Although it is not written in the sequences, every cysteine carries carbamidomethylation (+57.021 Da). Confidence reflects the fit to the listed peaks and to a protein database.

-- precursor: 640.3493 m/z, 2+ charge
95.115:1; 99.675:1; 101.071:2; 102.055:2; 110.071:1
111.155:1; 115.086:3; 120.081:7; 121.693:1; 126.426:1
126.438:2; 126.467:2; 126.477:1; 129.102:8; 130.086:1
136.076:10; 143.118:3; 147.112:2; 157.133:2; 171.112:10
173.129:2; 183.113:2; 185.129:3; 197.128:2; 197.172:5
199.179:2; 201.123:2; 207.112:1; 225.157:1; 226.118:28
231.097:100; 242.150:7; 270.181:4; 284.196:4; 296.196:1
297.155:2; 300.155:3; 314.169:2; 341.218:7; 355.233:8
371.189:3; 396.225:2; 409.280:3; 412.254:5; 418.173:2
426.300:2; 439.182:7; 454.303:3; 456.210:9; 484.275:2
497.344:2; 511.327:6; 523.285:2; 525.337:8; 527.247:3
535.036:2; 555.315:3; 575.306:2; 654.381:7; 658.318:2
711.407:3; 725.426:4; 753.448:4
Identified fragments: 231.097 is y2, 456.210 is y4, 527.247 is y5, 171.112 is b2, 270.181 is b3, 341.218 is b4, 454.303 is b5, 511.327 is b6, 753.448 is b8, 439.182 is y4-NH3, 143.118 is a2, 157.133 is internal-AL-CO, 185.129 is internal-AL, 226.118 is internal-PQ, 242.150 is internal-AVA, 284.196 is internal-VAL, 297.155 is internal-APQ, 300.155 is internal-GLE, 314.169 is internal-LEA, 355.233 is internal-AVAL, 371.189 is internal-GLEA, 101.071 is Q immonium, 102.055 is E immonium
Top hit: VAVALGLEAPQPD (99%)
Modified residues: none
Precursor mass error: +1.6 ppm
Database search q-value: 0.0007
Protein: Catalase (SMACR_06468, A0A8S8ZN54)
Protein's organism: Sordaria macrospora
Termini: one end was not made by the enzyme
Order not fixed by the main ion series: V1-A2, L7-E8, P10-Q11, P12-D13

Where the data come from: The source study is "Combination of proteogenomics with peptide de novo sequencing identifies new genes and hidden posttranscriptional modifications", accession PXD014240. Biological source: Sordaria macrospora. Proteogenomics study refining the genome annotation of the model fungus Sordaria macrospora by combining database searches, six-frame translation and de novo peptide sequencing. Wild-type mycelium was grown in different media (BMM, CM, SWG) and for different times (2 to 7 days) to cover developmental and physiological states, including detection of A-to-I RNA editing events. Digestion enzyme: trypsin.